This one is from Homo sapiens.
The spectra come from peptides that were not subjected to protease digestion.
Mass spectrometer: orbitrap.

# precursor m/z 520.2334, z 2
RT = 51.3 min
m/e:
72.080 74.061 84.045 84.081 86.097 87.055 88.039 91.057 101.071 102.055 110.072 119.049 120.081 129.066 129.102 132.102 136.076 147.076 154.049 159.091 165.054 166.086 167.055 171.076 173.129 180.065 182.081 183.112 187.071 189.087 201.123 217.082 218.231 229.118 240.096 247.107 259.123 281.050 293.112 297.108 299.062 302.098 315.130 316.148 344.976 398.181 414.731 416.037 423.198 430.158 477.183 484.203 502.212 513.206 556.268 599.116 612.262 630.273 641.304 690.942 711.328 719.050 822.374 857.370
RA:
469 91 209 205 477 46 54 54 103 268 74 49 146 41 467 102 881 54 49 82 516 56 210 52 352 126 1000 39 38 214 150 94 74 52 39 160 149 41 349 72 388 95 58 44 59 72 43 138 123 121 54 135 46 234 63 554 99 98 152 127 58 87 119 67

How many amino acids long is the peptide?
It contains 9 residues.

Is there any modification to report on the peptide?
None to report.

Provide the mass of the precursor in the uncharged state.
In daltons, 1038.452, from (m/z − 1.00728) × 2.

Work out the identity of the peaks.
72.08 is Imm-V | 74.06 is a1 | 84.05 is Imm-E-18 | 88.04 is Imm-D | 101.07 is Imm-Q | 102.06 is Imm-E | 136.08 is Imm-Y | 173.13 is a2 | 182.08 is y1 | 183.11 is b2-18 | 201.12 is b2 | 293.11 is y2-18 | 302.10 is internal-DGE | 315.13 is internal-GEQ | 316.15 is b3 | 430.16 is internal-DGEQ | 484.20 is b5-18 | 502.21 is b5 | 612.26 is b6-18 | 630.27 is b6 | 711.33 is b7-18

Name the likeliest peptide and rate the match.
TVDGEQVEY
Chance of being right: 99%